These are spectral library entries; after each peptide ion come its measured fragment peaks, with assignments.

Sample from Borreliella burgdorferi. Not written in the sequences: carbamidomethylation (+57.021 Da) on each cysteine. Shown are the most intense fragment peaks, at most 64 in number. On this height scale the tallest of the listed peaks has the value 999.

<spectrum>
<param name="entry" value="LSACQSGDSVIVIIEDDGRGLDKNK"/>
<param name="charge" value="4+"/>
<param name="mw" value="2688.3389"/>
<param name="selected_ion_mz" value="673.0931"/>
<peak_mz>120.0809 129.1024 136.0758 147.1129 173.1286 178.2109 185.1650 197.1286 199.1807 201.1235 213.1600 214.1551 227.1757 242.1502 261.1562 389.2509 444.2573 453.6868 525.3156 559.2831 571.3461 615.2977 623.8063 638.4008 666.3582 671.3441 680.3483 696.8740 724.3459 727.8829 731.8904 736.8909 774.8717 777.4215 786.4251 794.3736 801.4639 803.3776 814.4318 819.3328 832.4280 832.9297 842.9672 887.5081 888.3538 888.9678 906.3648 914.5475 971.4413 987.4225 1001.5804 1005.4321 1058.6013 1084.5231 1086.5286 1087.5145 1099.5378 1100.5171 1117.5586 1118.5227 1187.6444 1246.6066 1359.6874 1391.7335</peak_mz>
<h>193 276 491 149 138 173 299 151 155 127 304 263 95 108 164 175 87 127 228 115 115 89 263 120 131 90 866 91 117 147 113 999 91 83 791 111 307 101 300 117 101 140 440 113 373 120 287 92 137 302 96 399 331 102 98 90 98 123 105 154 236 221 160 109</h>
<ion>"" "y1-H2O" "" "y1" "a2" "" "internal VI-CO" "" "internal II-CO" "b2" "internal VI" "" "internal II" "" "y2" "y3" "y8^2" "" "" "y10^2" "" "y11-NH3^2" "y11^2" "" "" "y12-H2O^2" "y12^2" "" "" "y13-H2O^2" "" "y13^2" "" "y14-H2O^2" "y14^2" "" "" "" "" "b8" "" "" "y15^2" "y8" "b9-H2O" "" "b9" "" "" "b10-H2O" "" "b10" "" "" "" "" "" "" "y10" "b11" "" "y11" "y12" ""</ion>
</spectrum>
Chance of being right: 0.99